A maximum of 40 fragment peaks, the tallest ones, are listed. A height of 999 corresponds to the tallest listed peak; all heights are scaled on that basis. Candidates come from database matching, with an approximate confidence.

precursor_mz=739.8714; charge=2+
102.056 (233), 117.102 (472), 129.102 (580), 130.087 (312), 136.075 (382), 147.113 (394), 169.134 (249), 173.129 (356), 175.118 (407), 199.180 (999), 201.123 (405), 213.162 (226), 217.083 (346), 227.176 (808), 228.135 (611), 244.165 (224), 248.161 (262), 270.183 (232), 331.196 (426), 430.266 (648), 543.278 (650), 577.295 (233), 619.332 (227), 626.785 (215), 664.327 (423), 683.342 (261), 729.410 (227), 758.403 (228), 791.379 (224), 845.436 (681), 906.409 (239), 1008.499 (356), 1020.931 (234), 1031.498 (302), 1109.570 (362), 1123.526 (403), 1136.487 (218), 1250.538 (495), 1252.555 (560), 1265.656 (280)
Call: LLEDYSSKPDSPK
Confidence: very high
Formula: C65H103N15O24 | Mass error: -1.2 ppm | Share of listed intensity explained: 45% | Backbone bonds with an ion: 9 of 12 | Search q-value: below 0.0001 | Neutral mass: 1477.728 Da | Order not shown by the fragments: S7-K8, P9-D10
Fragment ions: 102.06 [imm(E)] | 129.10 [y1-H2O] | 130.09 [y1-NH3] | 136.08 [imm(Y)] | 147.11 [y1] | 199.18 [a2] | 227.18 [b2] | 244.17 [y2] | 331.20 [y3] | 543.28 [y5] | 626.79 [y11++] | 758.40 [y7] | 845.44 [y8] | 1008.50 [y9] | 1123.53 [y10]

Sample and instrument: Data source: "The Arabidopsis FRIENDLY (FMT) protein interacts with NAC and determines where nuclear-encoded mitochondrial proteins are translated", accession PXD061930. The origin of the sample is Arabidopsis thaliana. Sample details: material: seedlings; time: 8 days growth, 6 h biotin labelling; medium: liquid medium; extract: streptavidin-purified biotinylated proteins, on-bead trypsin digest. Digestion enzyme: trypsin. The instrument used was Q Exactive Plus.